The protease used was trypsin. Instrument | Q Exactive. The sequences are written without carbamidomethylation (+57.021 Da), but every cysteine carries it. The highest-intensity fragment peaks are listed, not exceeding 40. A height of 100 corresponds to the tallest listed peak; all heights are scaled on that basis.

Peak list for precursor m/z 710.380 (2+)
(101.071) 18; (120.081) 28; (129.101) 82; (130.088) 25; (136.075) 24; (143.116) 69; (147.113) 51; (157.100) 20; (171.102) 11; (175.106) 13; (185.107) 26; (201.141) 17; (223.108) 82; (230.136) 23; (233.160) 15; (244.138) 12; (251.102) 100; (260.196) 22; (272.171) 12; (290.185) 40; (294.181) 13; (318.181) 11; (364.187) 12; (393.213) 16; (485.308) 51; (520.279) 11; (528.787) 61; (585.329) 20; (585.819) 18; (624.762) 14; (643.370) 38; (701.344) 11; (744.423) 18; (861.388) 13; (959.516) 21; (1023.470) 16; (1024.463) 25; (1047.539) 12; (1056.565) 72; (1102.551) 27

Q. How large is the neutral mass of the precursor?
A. 1418.745 Da [(m/z − 1.00728) × 2].

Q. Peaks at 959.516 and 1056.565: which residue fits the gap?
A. The difference is 97.049, which corresponds to proline (P), residue mass 97.053.

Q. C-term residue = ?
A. K (lysine).

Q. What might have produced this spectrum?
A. SYLPSQTPTGLQK
Reliability: almost certain

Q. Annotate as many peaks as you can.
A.
251.102  b2
223.108  a2
129.101  y1-H2O
1056.565  y10
528.787  y10++
147.113  y1
643.370  y6
130.088  y1-NH3
136.075  imm(Y)
959.516  y9
585.329  y11++
101.071  imm(Q)
744.423  y7
364.187  b3
520.279  y10-NH3++

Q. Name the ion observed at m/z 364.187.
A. m/z 364.187 is assigned as b3, that is, the first 3 residues (SYL), charge 1+.

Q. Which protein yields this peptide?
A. Lipoxygenase (GSMUA_214390.1, A0A804IAY4, Musa acuminata), residues 214 to 226.